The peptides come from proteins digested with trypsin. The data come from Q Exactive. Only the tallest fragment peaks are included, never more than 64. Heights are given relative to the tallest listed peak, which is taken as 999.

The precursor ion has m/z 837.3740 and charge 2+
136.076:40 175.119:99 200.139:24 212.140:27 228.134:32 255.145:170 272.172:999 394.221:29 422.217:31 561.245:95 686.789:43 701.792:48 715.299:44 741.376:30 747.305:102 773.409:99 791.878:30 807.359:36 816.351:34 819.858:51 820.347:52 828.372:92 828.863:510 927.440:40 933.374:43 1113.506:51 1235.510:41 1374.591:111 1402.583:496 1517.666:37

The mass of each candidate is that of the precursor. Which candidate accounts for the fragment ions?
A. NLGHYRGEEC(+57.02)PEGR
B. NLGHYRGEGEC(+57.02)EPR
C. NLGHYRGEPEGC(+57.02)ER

NLGHYRGEGEC(+57.02)EPR, listed as B.

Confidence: 0.99
Peak labels:
immonium Y: 136.076
y1: 175.119
a2: 200.139
b2: 228.134
y2-NH3: 255.145
y2: 272.172
a4: 394.221
b4: 422.217
y4: 561.245
y11-NH3++: 686.789
b12++: 701.792
y12-NH3++: 715.299
b6: 741.376
y6: 747.305
precursor-H2O++: 828.372
precursor-NH3++: 828.863
b8: 927.440
y8: 933.374
b10: 1113.506
y10-NH3: 1235.510
a12: 1374.591
b12: 1402.583